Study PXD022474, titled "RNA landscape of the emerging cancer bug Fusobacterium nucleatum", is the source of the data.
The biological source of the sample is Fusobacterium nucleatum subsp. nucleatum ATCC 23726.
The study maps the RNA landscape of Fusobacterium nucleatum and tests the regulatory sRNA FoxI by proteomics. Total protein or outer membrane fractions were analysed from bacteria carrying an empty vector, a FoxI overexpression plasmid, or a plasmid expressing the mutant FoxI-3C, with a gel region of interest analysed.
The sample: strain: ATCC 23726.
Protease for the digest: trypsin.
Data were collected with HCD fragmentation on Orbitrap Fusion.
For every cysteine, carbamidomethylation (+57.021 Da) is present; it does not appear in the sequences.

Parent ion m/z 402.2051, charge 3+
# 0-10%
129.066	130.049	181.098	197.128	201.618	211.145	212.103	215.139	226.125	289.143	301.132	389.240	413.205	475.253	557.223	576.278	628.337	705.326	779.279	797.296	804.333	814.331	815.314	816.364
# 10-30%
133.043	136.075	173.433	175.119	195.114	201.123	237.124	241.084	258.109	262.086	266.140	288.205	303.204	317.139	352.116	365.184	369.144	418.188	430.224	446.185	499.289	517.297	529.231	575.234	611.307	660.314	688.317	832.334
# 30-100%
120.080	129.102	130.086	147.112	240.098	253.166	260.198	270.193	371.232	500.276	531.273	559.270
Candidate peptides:
1. LRCEEQELK (0.99)
Formula: C49H85N15O18S; Calculated mass: 1203.5918 Da; Intensity explained: 63%; Bonds covered: 7 of 8; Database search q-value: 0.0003; Protein's organism: Fusobacterium nucleatum; Observed mass: 1203.593 Da; Order taken from the database: L1-R2
Peak annotations: y(1) (147.112), y(2) (260.198), y(3) (389.240), y(4) (517.297), b(2) (270.193), b(3) (430.224), b(4) (559.270), b(5) (688.317), b(6) (816.364), y(1)-H2O (129.102), y(1)-NH3 (130.086), y(3)-H2O (371.232), y(4)-H2O (499.289), y(4)-NH3 (500.276), y(5)-H2O (628.337), b(2)-NH3 (253.166), a(4) (531.273), a(5) (660.314), internal-EQ-H2O (240.098), internal-EQ (258.109), internal-RC-CO (289.143), internal-RC (317.139), internal-RCE (446.185), imm C(cam) (133.043)